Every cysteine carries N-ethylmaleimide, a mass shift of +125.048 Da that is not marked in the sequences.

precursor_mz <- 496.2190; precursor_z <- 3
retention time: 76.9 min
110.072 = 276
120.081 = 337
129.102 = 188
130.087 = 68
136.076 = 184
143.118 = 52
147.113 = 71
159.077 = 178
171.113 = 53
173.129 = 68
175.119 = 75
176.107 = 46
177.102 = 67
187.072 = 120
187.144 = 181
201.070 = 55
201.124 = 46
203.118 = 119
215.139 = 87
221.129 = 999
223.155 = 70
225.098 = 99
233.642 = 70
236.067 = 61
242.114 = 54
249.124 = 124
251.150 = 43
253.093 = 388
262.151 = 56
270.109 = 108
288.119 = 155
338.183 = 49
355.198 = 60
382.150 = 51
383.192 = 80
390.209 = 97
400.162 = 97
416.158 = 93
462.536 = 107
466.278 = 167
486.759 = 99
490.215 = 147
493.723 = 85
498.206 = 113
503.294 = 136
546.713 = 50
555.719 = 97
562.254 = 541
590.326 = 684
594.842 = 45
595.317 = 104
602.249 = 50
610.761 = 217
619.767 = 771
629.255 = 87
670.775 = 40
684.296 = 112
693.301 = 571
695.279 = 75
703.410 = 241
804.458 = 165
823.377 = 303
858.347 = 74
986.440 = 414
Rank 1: TFDHYCEYRK
ID confidence: 99%
Could also be: none found
Modified residues: only the fixed ones
Formula: C67H91N17O20S
Monoisotopic mass: 1485.6347 Da
Error: +0.3 ppm
Peaks accounted for:
* 110.072 = H immonium
* 120.081 = F immonium
* 129.102 = y1-H2O
* 130.087 = y1-NH3
* 136.076 = Y immonium
* 147.113 = y1
* 221.129 = a2
* 225.098 = internal-DH-CO
* 233.642 = y3++
* 249.124 = b2
* 253.093 = internal-DH
* 400.162 = internal-FDH
* 416.158 = internal-DHY
* 462.536 = y9+++
* 466.278 = y3
* 490.215 = prec-H2O+++
* 493.723 = y6++
* 562.254 = y7++
* 595.317 = y4
* 610.761 = y8-H2O++
* 619.767 = y8++
* 670.775 = b9++
* 684.296 = y9-H2O++
* 693.301 = y9++
* 823.377 = y5
* 986.440 = y6

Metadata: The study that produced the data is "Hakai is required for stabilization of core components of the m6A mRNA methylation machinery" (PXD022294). In terms of species, the sample is from Drosophila melanogaster. Sample conditions: strain: S2R+; material: cells; genotype: control knockdown (lacZ dsRNA). Peptides were generated by digestion with trypsin. Acquired on Q Exactive Plus with HCD.